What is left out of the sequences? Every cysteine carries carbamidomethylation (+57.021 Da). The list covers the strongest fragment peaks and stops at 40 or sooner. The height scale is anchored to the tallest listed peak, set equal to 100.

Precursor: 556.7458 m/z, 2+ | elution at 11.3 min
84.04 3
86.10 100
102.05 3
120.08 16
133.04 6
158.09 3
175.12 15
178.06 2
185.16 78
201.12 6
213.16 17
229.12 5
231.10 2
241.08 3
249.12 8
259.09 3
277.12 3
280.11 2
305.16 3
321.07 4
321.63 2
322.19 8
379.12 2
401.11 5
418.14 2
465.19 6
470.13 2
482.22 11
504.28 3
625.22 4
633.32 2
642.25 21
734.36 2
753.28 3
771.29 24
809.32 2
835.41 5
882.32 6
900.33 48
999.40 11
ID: IVEECCFR, probability 99%
Mods: only the fixed ones
Share of listed intensity explained: 91%
Backbone bonds with an ion: 7 of 7
Source protein: Insulin-like growth factor 2 (IGF2, P01344)
Position in protein: 66-73
Measured neutral mass: 1111.477 Da
Peptide ends: one end was not made by the enzyme
Ions assigned: [(84.04, "E-H2O immonium"), (86.10, "L/I immonium"), (102.05, "E immonium"), (120.08, "F immonium"), (133.04, "C(cam) immonium"), (158.09, "y(1)-NH3"), (175.12, "y(1)"), (185.16, "a(2)"), (201.12, "internal VE-CO"), (213.16, "b(2)"), (229.12, "internal VE"), (231.10, "internal EE-CO"), (241.08, "internal EE-H2O"), (259.09, "internal EE"), (305.16, "y(2)-NH3"), (321.07, "internal CC"), (321.63, "y(4)(2+)"), (322.19, "y(2)"), (465.19, "y(3)-NH3"), (482.22, "y(3)"), (625.22, "y(4)-NH3"), (642.25, "y(4)"), (753.28, "y(5)-H2O"), (771.29, "y(5)"), (882.32, "y(6)-H2O"), (900.33, "y(6)"), (999.40, "y(7)")]

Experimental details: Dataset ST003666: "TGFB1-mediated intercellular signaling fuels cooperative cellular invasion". The sample under study is from Homo sapiens. Conditioned media from leader and follower cultures; label-free LC-MS/MS proteomics on Orbitrap Fusion Lumos, searched against human UniProtKB/Swiss-Prot. The sample: material: conditioned medium; strain: leader subpopulation. Protein digestion was performed with trypsin. The instrument was Thermo Orbitrap Fusion Lumos Tribrid, and the fragmentation method was HCD.